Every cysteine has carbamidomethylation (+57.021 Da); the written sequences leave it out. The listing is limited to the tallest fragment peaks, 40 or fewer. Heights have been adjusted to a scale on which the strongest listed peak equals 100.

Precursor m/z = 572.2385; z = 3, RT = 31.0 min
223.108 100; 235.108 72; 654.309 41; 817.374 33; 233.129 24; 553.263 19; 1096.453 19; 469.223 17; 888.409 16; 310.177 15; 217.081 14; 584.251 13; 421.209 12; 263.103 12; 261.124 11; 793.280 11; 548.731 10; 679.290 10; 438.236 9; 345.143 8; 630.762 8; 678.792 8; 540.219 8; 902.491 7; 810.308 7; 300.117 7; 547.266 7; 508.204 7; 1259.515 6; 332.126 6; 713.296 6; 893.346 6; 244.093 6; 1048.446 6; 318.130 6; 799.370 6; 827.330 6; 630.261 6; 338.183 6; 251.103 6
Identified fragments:
  310.177 y2
  438.236 y3
  553.263 y4
  654.309 y5
  817.374 y6
  888.409 y7
  1048.446 y8
  263.103 b2
  421.209 y3-NH3
  799.370 y6-H2O
  332.126 b3-H2O
  235.108 a2
  217.081 int(SE)
  244.093 int(DQ)
  300.117 int(SET-H2O)
  318.130 int(SET)
  345.143 int(TDQ)
  508.204 int(YTDQ)
Leading candidate: DFSETSCAYTDQYK, firm
Modifications: only the fixed ones | Chemical formula: C73H103N17O29S | Calculated mass: 1713.6828 Da | Mass error: +6.3 ppm | Order taken from the database: D1-F2, S3-S6, Y13-K14

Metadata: Source organism: Galleria mellonella. Conditions of this sample: material: saliva; time: larva; medium: beeswax. Cleaved with trypsin. The experiment used Q Exactive HF as its mass spectrometer.